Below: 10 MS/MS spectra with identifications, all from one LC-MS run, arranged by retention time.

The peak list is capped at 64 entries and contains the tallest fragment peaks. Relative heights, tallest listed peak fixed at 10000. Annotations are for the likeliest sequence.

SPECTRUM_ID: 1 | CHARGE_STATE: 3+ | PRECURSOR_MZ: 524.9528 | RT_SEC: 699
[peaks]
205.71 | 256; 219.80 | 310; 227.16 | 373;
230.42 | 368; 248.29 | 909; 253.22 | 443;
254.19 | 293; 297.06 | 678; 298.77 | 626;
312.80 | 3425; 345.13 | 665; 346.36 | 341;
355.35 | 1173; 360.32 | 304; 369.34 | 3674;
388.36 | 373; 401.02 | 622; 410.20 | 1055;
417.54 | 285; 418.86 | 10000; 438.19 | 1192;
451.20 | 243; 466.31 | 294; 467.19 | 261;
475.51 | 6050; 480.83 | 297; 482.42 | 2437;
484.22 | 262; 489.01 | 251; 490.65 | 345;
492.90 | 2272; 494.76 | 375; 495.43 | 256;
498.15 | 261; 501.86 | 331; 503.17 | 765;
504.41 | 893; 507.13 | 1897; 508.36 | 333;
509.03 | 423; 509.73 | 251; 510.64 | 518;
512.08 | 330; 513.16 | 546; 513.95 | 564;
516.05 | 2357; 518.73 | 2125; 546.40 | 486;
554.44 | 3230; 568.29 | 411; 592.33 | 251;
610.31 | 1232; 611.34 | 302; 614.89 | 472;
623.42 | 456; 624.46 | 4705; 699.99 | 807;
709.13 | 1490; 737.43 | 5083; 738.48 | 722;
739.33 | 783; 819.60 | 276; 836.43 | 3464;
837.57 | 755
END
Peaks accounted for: 345.13 (y2 +K(+42.01)R); 610.31 (y4 +QH); 739.33 (y5 +E); 836.43 (y6 +P); 418.86 (y6 2+); 475.51 (y7 2+ +L); 568.29 (y9 2+ +GE); 438.19 (b2 +(+229.16)-AH); 495.43 (b3 +G); 248.29 (b3 2+); 624.46 (b4 +E); 312.80 (b4 2+); 737.43 (b5 +L); 369.34 (b5 2+); 546.40 (b8 2+ +PEQ); 614.89 (b9 2+ +H); 699.99 (b10 2+ +K(+42.01)); 592.33 (y4-H2O); 482.42 (b7 2+ or y3); 611.34 (y4 13C); 738.48 (b5 13C); 837.57 (y6 13C)
Interpretation: (+229.16)-AHGELPEQHK(+42.01)R
Posterior probability: 0.99
Modifications: a TMT 6/10/11-plex tag on the N-terminus and acetylation on K10
Explained intensity: 62%
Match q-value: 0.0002

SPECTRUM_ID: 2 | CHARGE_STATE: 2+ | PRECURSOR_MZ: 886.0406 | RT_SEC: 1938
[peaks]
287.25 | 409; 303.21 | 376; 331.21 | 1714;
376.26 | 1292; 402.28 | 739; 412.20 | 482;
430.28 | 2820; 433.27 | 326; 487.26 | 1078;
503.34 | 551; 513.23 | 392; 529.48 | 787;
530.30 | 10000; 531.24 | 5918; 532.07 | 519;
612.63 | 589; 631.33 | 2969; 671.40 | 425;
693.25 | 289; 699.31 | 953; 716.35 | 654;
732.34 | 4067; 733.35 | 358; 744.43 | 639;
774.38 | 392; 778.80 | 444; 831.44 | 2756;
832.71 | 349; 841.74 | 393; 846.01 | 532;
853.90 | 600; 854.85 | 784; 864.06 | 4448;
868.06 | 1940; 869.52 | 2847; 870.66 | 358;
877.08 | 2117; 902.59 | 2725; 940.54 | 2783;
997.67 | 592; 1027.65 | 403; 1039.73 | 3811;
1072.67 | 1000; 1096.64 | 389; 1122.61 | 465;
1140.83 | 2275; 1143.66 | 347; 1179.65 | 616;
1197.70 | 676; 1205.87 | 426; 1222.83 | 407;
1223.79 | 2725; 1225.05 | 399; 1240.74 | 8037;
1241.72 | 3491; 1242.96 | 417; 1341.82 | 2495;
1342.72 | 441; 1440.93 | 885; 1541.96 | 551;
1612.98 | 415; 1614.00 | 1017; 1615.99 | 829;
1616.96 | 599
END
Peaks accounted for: 376.26 (y1 +K(+229.16)); 433.27 (y2 +G); 530.30 (y3 +P); 631.33 (y4 +T); 732.34 (y5 +T); 831.44 (y6 +V); 902.59 (y7 +A); 1072.67 (y8 +K(+42.01)); 1143.66 (y9 +A); 1240.74 (y10 +P); 1341.82 (y11 +T); 1440.93 (y12 +V); 331.21 (b1 +(+229.16)-T); 430.28 (b2 +V); 699.31 (b5 +TPA); 869.52 (b6 +K(+42.01)); 940.54 (b7 +A); 1039.73 (b8 +V); 1140.83 (b9 +T); 1222.83 (y10-H2O); 412.20 (b2-H2O); 1122.61 (b9-H2O); 303.21 (a1); 402.28 (a2); 503.34 (a3); 1223.79 (b10-H2O or y10-NH3); 877.08 (precursor-H2O 2+); 733.35 (y5 13C); 870.66 (b6 13C); 1342.72 (y11 13C)
Interpretation: (+229.16)-TVTPAK(+42.01)AVTTPGK(+229.16)
Posterior probability: 0.99
Modifications: a TMT 6/10/11-plex tag on the N-terminus, acetylation on K6 and a TMT 6/10/11-plex tag on K13
Explained intensity: 66%
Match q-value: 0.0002

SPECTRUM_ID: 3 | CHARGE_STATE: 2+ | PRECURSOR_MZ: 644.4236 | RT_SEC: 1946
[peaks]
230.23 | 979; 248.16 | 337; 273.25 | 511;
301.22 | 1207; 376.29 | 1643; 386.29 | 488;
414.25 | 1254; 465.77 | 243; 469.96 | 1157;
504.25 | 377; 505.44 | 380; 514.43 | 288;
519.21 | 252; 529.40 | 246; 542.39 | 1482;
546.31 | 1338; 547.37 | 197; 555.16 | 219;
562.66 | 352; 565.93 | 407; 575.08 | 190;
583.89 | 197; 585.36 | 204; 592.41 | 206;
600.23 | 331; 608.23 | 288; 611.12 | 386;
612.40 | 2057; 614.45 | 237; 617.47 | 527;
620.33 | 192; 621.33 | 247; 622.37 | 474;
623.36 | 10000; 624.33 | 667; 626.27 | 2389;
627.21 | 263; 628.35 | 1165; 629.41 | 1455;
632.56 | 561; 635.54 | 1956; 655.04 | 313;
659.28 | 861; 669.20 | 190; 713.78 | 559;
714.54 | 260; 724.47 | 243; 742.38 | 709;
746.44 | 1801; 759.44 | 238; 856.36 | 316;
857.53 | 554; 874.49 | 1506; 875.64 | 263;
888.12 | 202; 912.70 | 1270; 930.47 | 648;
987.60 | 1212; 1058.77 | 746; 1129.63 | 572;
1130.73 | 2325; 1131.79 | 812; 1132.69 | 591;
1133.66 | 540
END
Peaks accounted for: 376.29 (y1 +K(+229.16)); 546.31 (y2 +K(+42.01)); 659.28 (y3 +L); 746.44 (y4 +S); 874.49 (y5 +Q); 987.60 (y6 +I); 301.22 (b1 +(+229.16)-A); 414.25 (b2 +I); 542.39 (b3 +Q); 629.41 (b4 +S); 742.38 (b5 +L); 912.70 (b6 +K(+42.01)); 529.40 (y2-NH3); 857.53 (y5-NH3); 612.40 (b4-NH3); 724.47 (b5-H2O); 273.25 (a1); 386.29 (a2); 514.43 (a3); 635.54 (precursor-H2O 2+); 547.37 (y2 13C); 875.64 (y5 13C)
Interpretation: (+229.16)-AIQSLK(+42.01)K(+229.16)
Posterior probability: 0.99
Modifications: a TMT 6/10/11-plex tag on the N-terminus, acetylation on K6 and a TMT 6/10/11-plex tag on K7
Explained intensity: 42%
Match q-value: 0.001

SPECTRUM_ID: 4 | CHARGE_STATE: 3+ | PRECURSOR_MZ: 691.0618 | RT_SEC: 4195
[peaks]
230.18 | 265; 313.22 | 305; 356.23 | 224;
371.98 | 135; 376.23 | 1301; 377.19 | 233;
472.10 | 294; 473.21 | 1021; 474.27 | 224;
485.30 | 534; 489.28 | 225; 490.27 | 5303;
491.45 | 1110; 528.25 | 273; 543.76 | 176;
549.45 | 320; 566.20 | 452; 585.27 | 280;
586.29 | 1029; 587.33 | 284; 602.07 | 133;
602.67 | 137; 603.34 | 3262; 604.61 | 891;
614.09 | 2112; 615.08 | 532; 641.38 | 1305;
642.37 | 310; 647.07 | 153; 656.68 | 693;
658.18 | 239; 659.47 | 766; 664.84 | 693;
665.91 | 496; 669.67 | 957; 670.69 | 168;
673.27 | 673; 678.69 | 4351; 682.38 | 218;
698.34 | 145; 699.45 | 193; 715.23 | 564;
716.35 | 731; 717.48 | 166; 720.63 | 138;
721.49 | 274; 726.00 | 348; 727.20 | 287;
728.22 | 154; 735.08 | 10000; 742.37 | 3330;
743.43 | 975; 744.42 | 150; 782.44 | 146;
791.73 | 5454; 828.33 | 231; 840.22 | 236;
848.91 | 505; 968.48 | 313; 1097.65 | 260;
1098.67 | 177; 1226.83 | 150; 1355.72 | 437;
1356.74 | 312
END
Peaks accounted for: 376.23 (y1 +K(+229.16)); 490.27 (y2 +N); 603.34 (y3 +L); 528.25 (b3 +(+229.16)-GAK(+42.01)); 641.38 (b4 +L); 742.37 (b5 +T); 968.48 (b7 +PE); 1097.65 (b8 +E); 549.45 (b8 2+); 614.09 (b9 2+ +E); 1355.72 (b10 +E); 678.69 (b10 2+); 735.08 (b11 2+ +I); 791.73 (b12 2+ +L); 473.21 (y2-NH3); 585.27 (y3-H2O); 586.29 (y3-NH3); 604.61 (b9-H2O 2+); 726.00 (b11-H2O 2+); 669.67 (b10-H2O 2+ or b10-NH3 2+); 377.19 (y1 13C); 474.27 (y2-NH3 13C); 491.45 (y2 13C); 587.33 (y3-NH3 13C); 642.37 (b4 13C); 743.43 (b5 13C); 1098.67 (b8 13C); 1356.74 (b10 13C)
Interpretation: (+229.16)-GAK(+42.01)LTPEEEEILNK(+229.16)
Posterior probability: 0.99
Modifications: a TMT 6/10/11-plex tag on the N-terminus, acetylation on K3 and a TMT 6/10/11-plex tag on K14
Explained intensity: 80%
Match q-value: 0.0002

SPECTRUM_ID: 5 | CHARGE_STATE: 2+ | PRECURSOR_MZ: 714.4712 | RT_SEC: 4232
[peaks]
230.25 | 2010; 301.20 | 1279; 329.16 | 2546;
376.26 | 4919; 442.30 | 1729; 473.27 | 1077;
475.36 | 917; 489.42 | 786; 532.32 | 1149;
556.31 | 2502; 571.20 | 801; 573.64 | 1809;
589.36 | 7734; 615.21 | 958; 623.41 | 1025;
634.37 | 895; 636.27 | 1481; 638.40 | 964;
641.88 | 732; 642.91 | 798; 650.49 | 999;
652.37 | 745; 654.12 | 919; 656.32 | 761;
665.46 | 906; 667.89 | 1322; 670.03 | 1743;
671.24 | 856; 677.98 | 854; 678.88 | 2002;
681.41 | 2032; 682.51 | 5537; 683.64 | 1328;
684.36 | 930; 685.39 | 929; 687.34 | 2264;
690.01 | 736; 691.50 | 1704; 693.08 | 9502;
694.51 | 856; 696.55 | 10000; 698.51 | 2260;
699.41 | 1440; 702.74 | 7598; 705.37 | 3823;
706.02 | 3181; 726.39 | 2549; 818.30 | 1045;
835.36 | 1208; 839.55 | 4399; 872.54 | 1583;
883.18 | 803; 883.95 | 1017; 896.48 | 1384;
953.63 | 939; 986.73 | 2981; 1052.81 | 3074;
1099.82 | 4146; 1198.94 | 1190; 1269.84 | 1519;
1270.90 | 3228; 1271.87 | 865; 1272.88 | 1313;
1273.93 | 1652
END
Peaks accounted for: 376.26 (y1 +K(+229.16)); 475.36 (y2 +V); 532.32 (y3 +G); 589.36 (y4 +G); 702.74 (y5 +L); 872.54 (y6 +K(+42.01)); 986.73 (y7 +N); 1099.82 (y8 +L); 329.16 (b1 +(+229.16)-V); 442.30 (b2 +L); 556.31 (b3 +N); 726.39 (b4 +K(+42.01)); 839.55 (b5 +L); 896.48 (b6 +G); 953.63 (b7 +G); 1052.81 (b8 +V); 301.20 (a1); 705.37 (precursor-H2O 2+)
Interpretation: (+229.16)-VLNK(+42.01)LGGVK(+229.16)
Posterior probability: 0.99
Modifications: a TMT 6/10/11-plex tag on the N-terminus, acetylation on K4 and a TMT 6/10/11-plex tag on K9
Explained intensity: 41%
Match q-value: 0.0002

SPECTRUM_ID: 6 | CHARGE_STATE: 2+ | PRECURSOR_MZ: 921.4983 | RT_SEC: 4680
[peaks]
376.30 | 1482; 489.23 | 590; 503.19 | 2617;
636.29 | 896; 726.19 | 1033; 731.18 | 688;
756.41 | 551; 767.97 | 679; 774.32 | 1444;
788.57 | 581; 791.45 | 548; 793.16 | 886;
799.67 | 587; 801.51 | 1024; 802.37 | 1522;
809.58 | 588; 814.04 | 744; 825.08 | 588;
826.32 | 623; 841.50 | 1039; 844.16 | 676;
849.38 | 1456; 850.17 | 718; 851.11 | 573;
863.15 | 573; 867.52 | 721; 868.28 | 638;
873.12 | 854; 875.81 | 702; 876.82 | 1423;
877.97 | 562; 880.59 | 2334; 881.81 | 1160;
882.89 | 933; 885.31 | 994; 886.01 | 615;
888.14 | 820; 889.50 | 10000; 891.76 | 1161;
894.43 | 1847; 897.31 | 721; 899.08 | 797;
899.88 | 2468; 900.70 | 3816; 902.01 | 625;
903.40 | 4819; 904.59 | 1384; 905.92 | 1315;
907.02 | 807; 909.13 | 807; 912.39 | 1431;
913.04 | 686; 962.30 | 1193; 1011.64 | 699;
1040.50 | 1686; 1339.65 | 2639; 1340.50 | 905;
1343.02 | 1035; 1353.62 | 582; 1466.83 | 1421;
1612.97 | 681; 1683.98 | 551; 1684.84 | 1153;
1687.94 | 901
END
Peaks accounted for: 376.30 (y1 +K(+229.16)); 489.23 (y2 +I); 636.29 (y3 +F); 880.59 (y5 +PF); 1040.50 (y6 +C(+57.02)); 1339.65 (y8 +K(+42.01)E); 756.41 (y10 2+ +GD); 503.19 (b3 +(+229.16)-TGD); 802.37 (b5 +K(+42.01)E); 962.30 (b6 +C(+57.02)); 1353.62 (b9 +PFF); 774.32 (a5); 912.39 (precursor-H2O 2+); 1340.50 (y8 13C)
Interpretation: (+229.16)-TGDK(+42.01)EC(+57.02)PFFIK(+229.16)
Posterior probability: 0.99
Modifications: a TMT 6/10/11-plex tag on the N-terminus, acetylation on K4, carbamidomethylation on C6 and a TMT 6/10/11-plex tag on K11
Explained intensity: 25%
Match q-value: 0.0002

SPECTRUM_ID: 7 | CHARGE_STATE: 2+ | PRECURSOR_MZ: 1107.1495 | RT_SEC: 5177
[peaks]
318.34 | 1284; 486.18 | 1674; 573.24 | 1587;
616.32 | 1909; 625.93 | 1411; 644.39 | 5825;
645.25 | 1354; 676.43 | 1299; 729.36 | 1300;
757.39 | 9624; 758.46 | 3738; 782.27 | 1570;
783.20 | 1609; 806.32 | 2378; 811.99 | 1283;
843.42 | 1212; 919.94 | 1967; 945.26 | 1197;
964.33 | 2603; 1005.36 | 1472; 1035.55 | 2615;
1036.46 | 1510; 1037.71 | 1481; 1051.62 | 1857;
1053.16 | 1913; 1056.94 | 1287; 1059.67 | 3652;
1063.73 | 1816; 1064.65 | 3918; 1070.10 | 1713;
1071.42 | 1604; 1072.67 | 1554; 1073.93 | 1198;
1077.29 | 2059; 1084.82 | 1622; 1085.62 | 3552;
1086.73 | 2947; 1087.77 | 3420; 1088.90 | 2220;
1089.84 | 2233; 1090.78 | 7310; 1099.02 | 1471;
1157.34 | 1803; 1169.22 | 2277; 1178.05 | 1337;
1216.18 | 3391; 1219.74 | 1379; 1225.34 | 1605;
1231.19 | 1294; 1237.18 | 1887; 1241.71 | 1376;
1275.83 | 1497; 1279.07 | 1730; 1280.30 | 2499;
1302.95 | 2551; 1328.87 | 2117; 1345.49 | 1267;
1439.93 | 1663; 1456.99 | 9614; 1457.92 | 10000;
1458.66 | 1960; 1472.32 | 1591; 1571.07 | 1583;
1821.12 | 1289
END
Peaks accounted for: 676.43 (y4); 1302.95 (y9); 1456.99 (y11 +PG); 486.18 (b3 +(+229.16)-ANA); 573.24 (b4 +S); 644.39 (b5 +A); 757.39 (b6 +I); 1439.93 (y11-NH3); 1063.73 (b9-H2O); 1064.65 (b9-NH3); 1821.12 (b16-NH3); 616.32 (a5); 729.36 (y11 2+ or a6); 1099.02 (precursor-NH3 2+); 645.25 (b5 13C); 758.46 (b6 13C); 1457.92 (y11 13C)
Interpretation: (+229.16)-ANASAIPGK(+42.01)TILENSVK(+229.16)
Posterior probability: 0.90
Modifications: a TMT 6/10/11-plex tag on the N-terminus, acetylation on K9 and a TMT 6/10/11-plex tag on K17
Explained intensity: 39%
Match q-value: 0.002

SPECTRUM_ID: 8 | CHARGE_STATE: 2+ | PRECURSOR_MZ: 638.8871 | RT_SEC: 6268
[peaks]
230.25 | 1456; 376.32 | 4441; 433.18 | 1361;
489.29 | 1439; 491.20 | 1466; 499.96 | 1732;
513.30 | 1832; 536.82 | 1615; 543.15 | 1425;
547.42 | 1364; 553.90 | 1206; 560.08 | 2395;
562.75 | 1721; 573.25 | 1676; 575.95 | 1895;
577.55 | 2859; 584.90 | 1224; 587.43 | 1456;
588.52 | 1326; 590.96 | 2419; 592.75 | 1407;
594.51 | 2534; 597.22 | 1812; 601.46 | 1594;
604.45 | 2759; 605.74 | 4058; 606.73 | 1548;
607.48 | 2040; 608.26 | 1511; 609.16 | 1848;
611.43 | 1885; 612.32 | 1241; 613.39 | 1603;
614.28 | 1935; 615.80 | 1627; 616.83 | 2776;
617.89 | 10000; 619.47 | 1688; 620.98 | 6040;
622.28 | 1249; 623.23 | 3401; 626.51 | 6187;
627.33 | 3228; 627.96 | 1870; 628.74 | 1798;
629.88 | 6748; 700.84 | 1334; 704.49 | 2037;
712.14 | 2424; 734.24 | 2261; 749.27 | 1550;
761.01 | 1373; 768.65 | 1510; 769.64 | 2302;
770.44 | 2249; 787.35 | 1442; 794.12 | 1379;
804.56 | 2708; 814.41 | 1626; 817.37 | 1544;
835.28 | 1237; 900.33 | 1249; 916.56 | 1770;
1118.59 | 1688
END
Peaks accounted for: 704.49 (y6); 817.37 (y7 +L); 916.56 (y8 +V); 787.35 (b5); 573.25 (b3 or y5-H2O); 629.88 (precursor-H2O 2+)
Interpretation: (+229.16)-MVLLTMIAR
Posterior probability: 0.90
Modifications: a TMT 6/10/11-plex tag on the N-terminus
Explained intensity: 11%
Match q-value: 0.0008

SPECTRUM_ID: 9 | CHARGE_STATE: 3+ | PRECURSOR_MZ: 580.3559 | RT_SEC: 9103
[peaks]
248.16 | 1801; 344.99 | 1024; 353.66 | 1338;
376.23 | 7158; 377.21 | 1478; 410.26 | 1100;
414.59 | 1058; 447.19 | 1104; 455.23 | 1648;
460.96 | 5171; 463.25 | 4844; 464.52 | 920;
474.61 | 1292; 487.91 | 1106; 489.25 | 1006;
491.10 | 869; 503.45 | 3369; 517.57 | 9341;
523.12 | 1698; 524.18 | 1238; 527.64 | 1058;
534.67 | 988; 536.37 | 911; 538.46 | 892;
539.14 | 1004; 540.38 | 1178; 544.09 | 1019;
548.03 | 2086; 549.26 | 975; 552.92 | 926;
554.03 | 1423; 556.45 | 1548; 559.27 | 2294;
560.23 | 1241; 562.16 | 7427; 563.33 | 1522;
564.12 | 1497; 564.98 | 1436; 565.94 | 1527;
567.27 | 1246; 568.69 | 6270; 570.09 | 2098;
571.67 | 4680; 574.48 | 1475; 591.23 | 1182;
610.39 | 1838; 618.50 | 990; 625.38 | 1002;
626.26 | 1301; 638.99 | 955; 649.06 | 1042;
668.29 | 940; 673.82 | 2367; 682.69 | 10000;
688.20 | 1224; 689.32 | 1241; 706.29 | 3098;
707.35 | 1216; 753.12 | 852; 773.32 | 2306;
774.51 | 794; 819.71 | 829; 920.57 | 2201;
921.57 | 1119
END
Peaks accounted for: 376.23 (y1 +K(+229.16)); 463.25 (y2 +S); 591.23 (y3 +Q); 706.29 (y4 +D); 410.26 (y5 2+ +I); 920.57 (b5); 460.96 (b5 2+); 517.57 (b6 2+ +I); 638.99 (b8 2+ +DQ); 682.69 (b9 2+ +S); 689.32 (y4-NH3); 377.21 (y1 13C); 707.35 (y4 13C); 921.57 (b5 13C)
Interpretation: (+229.16)-LIK(+42.01)FFIDQSK(+229.16)
Posterior probability: 0.99
Modifications: a TMT 6/10/11-plex tag on the N-terminus, acetylation on K3 and a TMT 6/10/11-plex tag on K10
Explained intensity: 38%
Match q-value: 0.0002

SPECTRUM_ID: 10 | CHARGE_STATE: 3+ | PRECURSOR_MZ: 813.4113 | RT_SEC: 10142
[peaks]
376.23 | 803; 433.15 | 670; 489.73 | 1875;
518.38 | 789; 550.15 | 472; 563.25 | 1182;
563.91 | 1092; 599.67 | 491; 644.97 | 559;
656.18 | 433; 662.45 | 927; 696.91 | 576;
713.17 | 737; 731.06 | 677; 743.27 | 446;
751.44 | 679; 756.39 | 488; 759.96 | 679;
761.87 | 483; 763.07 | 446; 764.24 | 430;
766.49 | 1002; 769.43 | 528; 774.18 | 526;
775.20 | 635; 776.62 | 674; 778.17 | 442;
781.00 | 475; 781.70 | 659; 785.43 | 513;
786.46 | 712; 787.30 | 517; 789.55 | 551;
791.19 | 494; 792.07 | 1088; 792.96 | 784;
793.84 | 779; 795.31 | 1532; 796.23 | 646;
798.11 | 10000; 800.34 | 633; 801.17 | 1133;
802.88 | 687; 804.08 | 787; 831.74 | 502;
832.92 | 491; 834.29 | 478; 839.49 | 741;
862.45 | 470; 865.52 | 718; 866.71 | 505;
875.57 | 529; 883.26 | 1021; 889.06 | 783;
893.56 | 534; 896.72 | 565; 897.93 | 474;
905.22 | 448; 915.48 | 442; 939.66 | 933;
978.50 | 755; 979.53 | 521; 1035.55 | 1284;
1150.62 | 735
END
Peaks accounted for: 662.45 (y6); 1035.55 (y9 +PYL); 518.38 (y9 2+); 1150.62 (y10 +D); 731.06 (y12 2+ +FY); 766.49 (b5); 865.52 (b6 +V); 889.06 (b13 2+); 866.71 (b6 13C)
Interpretation: (+229.16)-AFGFNVLFYDPYLSDGVER
Posterior probability: 0.90
Modifications: a TMT 6/10/11-plex tag on the N-terminus
Explained intensity: 14%
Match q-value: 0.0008

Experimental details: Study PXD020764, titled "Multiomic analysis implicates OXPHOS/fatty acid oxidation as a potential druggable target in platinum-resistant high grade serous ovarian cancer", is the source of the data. The sample originates from Homo sapiens. Paired high grade serous ovarian cancer cell lines taken from three patients before and after acquiring platinum resistance were treated with carboplatin (8 and 24 hours) or vehicle, in biological triplicate, and profiled by multiomics to find pathways linked to resistance. These runs are the acetylome of the cell lines, multiplexed as six TMT-10plex groups, each with a pooled bridge channel. Sample conditions: material: cells; health: high grade serous ovarian cancer; extract: acetyl-lysine peptide enrichment (acetylome); multiplexed conditions: cell line pairs (platinum-sensitive and resistant), carboplatin 8 h, 24 h or vehicle, plus bridge channel. The peptides result from digestion with trypsin. The instrument in this experiment was Orbitrap Fusion; ions were fragmented by CID. Fragment tolerance: 0.5 m/z.